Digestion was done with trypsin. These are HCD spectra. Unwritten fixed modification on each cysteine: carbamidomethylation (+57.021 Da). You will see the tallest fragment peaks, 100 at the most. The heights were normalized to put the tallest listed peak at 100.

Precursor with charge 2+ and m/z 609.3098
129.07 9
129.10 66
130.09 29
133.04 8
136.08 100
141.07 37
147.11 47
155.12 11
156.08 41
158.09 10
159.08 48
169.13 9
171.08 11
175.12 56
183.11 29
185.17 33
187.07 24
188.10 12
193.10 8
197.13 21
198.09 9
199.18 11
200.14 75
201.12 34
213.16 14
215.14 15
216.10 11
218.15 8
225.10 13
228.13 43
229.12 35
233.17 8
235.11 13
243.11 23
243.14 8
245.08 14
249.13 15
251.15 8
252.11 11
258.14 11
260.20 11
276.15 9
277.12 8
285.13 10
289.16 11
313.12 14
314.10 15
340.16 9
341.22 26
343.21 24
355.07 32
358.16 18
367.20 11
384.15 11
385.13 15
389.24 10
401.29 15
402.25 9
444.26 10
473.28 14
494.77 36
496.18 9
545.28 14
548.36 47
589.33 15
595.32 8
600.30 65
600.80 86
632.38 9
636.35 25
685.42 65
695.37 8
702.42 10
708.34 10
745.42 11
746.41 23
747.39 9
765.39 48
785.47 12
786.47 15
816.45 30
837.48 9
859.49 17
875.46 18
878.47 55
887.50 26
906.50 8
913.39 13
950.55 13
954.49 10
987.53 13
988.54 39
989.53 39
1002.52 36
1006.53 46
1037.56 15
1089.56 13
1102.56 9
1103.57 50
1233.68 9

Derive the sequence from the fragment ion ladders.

At charge 2+, a precursor m/z of 609.3098 gives a neutral mass of 1216.605 Da.

Reading from the C-terminal end, the y series starts at water plus a proton (19.018):
y1 175.12: +156.10 = R
y3 401.29: +226.17 = maybe L/I + L/I
y4 548.36: +147.07 = F
y5 685.42: +137.06 = H
y6 816.45: +131.03 = M
y7 887.50: +71.05 = A
y8 1002.52: +115.02 = D
y9 1089.56: +87.04 = S
Delta mass, final y ion to intact peptide (MH+): 128.05 = Q

Partial sequence: QSDAMHF<gap 226.17>R.

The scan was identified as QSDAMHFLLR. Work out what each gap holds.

- LL: calculated 226.168, observed 226.17
Peptide mass: 1216.602 Da (calculated).

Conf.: 0.99
Peak identities: y1 (175.12), y3 (401.29), y4 (548.36), y5 (685.42), y5++ (343.21), y6 (816.45), y7 (887.50), y7++ (444.26), y8 (1002.52), y9 (1089.56), y9++ (545.28), b2 (216.10), y1-NH3 (158.09), b2-H2O (198.09), b3-H2O (313.12), b3-NH3 (314.10), b4-H2O (384.15), b4-NH3 (385.13), b8-NH3 (913.39), a2 (188.10), prec-H2O++ (600.30), prec-NH3++ (600.80)
Probably mixed in: LVQIEYALNR, 2+, precursor 609.85. Ions: b2 (213.16), y2 (289.16), b3 (341.22), y3 (402.25), y4 (473.28), y5 (636.35), b6 (746.41), y6 (765.39), y7 (878.47)